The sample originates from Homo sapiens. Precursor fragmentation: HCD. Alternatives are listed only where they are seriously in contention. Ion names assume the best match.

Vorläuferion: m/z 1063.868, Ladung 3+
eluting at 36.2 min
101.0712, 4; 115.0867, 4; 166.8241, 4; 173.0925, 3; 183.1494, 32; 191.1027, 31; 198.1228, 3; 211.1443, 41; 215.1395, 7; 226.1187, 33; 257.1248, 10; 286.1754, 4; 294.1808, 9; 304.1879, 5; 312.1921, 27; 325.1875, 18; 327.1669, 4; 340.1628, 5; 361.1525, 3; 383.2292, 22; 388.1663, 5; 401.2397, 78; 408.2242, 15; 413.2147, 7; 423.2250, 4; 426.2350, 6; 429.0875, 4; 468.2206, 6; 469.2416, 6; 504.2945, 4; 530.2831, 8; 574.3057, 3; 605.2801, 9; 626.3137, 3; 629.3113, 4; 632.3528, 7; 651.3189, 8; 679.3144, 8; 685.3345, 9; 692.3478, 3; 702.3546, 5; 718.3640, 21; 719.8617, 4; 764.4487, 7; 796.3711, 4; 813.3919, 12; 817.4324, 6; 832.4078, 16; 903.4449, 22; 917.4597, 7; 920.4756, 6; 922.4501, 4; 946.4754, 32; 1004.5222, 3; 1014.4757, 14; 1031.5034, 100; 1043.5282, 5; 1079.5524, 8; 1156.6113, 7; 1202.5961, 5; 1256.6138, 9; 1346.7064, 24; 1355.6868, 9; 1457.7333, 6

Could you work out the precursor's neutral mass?
Neutral mass: 3188.582 Da; formula: (m/z − 1.00728) × 3.

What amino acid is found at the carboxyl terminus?
Residue: alanine (A).

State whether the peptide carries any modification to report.
None to report.

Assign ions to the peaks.
y2 (191.1027) | y3 (304.1879) | y4 (401.2397) | y5 (530.2831) | y10 (1079.5524) | y13 (1346.7064) | b3 (340.1628) | b4 (468.2206) | b5 (605.2801) | b6 (718.3640) | b7 (832.4078) | b8 (903.4449) | b9 (1031.5034) | b11 (1256.6138) | b12 (1355.6868) | b16++ (922.4501) | y2-H2O (173.0925) | y3-H2O (286.1754) | y4-H2O (383.2292) | y14-NH3 (1457.7333) | b9-NH3 (1014.4757) | b13-H2O++ (719.8617) | int PL-CO (183.1494) | int PQ-CO (198.1228) | int PL (211.1443) | int LT (215.1395) | int PQ (226.1187) | int QQ (257.1248) | int PLT-H2O (294.1808) | int PLT (312.1921) | int PQV (325.1875) | int TMQ (361.1525) | int MQQ (388.1663) | int VQGQ (413.2147) | int PQVT (426.2350) | int PAVHV (504.2945) | int PAVHVQ (632.3528) | int PQVTMQ (685.3345) | immonium Q (101.0712)

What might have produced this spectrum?
NPQQHLNAQPQVTMQQPAVHVQGQEPLTA
P(correct): 0.99
Competing matches: none

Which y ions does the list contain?
y2, y3, y4, y5, y10 and y13.